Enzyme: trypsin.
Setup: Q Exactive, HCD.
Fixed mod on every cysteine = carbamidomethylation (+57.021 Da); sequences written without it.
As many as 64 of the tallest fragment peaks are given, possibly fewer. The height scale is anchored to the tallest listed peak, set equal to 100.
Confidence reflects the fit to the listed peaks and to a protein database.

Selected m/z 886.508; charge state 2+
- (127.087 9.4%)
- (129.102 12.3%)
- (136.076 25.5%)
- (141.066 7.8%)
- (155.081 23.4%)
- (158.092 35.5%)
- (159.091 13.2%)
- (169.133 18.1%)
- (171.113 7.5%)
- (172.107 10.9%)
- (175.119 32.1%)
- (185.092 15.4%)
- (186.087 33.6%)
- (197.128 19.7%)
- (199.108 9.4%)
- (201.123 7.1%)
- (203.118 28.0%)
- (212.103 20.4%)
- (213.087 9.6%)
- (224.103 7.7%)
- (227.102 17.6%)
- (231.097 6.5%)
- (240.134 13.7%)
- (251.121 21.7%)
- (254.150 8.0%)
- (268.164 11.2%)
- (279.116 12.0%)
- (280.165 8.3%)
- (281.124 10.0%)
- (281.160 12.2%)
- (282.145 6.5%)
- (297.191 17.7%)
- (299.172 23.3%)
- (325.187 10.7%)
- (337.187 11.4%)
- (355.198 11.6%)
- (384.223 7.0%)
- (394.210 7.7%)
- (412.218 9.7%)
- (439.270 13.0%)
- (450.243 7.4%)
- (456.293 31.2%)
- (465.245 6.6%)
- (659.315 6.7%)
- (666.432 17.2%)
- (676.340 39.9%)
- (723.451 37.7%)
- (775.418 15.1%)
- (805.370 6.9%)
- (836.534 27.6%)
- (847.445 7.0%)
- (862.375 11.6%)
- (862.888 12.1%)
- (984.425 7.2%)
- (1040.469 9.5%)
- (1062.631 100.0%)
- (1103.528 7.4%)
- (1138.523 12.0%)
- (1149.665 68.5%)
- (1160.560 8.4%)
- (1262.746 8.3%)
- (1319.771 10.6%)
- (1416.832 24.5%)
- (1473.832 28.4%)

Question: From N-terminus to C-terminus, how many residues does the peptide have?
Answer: 18 residues.

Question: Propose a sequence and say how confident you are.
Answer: NALGPGLSPELGPLPALR
Assignment confidence: 0.99

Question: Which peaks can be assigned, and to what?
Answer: 127.087 [int GP-CO], 155.081 [int GP], 158.092 [a_2], 171.113 [int LG], 175.119 [y_1], 185.092 [int SP], 186.087 [b_2], 199.108 [int PE-CO], 201.123 [int LS], 212.103 [int GPG], 227.102 [int PE], 268.164 [int LGP], 281.160 [b_3-H2O], 282.145 [b_3-NH3], 299.172 [b_3], 325.187 [int LGPG], 355.198 [int PGLS], 439.270 [y_4-NH3], 456.293 [y_4], 666.432 [y_6], 723.451 [y_7], 836.534 [y_8], 1062.631 [y_10], 1149.665 [y_11], 1262.746 [y_12], 1319.771 [y_13], 1416.832 [y_14], 1473.832 [y_15]

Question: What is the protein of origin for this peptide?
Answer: Leucine-rich repeat-containing protein 47 (LRRC47, Q8N1G4), residues 85 to 102.

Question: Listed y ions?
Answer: y1, y4, y6, y7, y8, y10, y11, y12, y13, y14 and y15.

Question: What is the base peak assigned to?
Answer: The peak at m/z 1062.631 comes from y_10, that is, the last 10 residues (PELGPLPALR), charge 1+.